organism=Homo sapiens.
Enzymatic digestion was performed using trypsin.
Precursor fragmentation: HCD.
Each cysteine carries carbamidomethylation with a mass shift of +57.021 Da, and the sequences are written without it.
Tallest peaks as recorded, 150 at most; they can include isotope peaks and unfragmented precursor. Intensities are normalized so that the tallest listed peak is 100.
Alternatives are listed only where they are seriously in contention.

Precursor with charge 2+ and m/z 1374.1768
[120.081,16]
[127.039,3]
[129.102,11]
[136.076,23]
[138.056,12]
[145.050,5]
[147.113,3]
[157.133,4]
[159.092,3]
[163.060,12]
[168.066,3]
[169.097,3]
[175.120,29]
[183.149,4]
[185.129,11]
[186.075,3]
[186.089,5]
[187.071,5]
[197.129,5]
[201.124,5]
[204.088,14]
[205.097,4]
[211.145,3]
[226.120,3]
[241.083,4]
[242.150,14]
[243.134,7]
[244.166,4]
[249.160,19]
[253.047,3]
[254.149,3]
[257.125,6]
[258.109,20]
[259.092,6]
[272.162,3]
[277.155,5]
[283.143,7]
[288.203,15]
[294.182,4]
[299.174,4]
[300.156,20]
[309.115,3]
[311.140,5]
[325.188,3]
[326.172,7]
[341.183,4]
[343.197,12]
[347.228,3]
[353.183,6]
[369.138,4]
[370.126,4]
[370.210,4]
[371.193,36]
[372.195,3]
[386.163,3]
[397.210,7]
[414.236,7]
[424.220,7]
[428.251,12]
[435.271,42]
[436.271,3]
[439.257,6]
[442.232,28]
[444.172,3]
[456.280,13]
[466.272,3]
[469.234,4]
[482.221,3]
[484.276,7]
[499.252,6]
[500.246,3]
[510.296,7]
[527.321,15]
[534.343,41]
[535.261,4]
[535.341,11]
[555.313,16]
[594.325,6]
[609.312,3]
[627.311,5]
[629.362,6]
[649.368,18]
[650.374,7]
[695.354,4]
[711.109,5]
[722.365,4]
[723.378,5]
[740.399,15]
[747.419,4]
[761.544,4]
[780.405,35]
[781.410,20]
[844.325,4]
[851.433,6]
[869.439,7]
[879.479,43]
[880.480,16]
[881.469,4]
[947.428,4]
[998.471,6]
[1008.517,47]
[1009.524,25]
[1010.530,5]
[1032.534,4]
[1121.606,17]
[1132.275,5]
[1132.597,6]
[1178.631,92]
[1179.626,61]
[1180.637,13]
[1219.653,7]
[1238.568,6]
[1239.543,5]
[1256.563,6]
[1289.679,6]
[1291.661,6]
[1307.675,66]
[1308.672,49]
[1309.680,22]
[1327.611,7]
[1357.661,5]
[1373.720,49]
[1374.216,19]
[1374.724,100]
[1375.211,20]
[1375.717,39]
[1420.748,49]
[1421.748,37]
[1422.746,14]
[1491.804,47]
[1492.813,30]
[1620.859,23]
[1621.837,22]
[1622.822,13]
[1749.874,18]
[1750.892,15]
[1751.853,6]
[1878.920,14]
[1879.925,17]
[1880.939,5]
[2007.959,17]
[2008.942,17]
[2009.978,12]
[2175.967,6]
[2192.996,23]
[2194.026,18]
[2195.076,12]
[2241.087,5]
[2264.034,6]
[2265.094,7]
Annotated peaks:
175.120  y1 +R
288.203  y2 +L
435.271  y3 +F
534.343  y4 +V
649.368  y5 +D
780.405  y6 +M
879.479  y7 +V
1008.517  y8 +E
1121.606  y9 +L
1178.631  y10 +G
1307.675  y11 +E
1420.748  y12 +L
1491.804  y13 +A
1749.874  y15 +EE
1878.920  y16 +E
2007.959  y17 +E
185.129  b2 +LA
242.150  b3 +G
371.193  b4 +E
484.276  b5 +L
555.313  b6 +A
740.399  b8 +GQ
869.439  b9 +E
998.471  b10 +E
1256.563  b12 +EE
1327.611  b13 +A
353.183  b4-H2O
466.272  b5-H2O
594.325  b7-H2O
723.378  b8-NH3
851.433  b9-H2O
1238.568  b12-H2O
1239.543  b12-NH3
157.133  a2
343.197  a4
456.280  a5
527.321  a6
186.089  internal GQ
187.071  internal GE
241.083  internal EE-H2O
243.134  internal EL
257.125  internal AGQ
258.109  internal QE
259.092  internal EE
300.156  internal GEL
370.210  internal LAGQ
444.172  internal GQEE
120.081  immonium F
372.195  b4 iso1
436.271  y3 iso1
535.341  y4 iso1
650.374  y5 iso1
781.410  y6 iso1
880.480  y7 iso1
1009.524  y8 iso1
1010.530  y8 iso2
1179.626  y10 iso1
1180.637  y10 iso2
1308.672  y11 iso1
1309.680  y11 iso2
1421.748  y12 iso1
1422.746  y12 iso2
1492.813  y13 iso1
1750.892  y15 iso1
1879.925  y16 iso1
1880.939  y16 iso2
Matches: {"LAGELAGQEEEEALEGLEVMDVFLR": "99%"}
Mods: none | Precursor error: +0.7 ppm | Protein match: Chondroitin sulfate glucuronyltransferase (CHPF2, Q9P2E5) | Location: 686-710 | Neutral mass: 2746.339 Da | Order not shown by the fragments: L1-A2, G7-Q8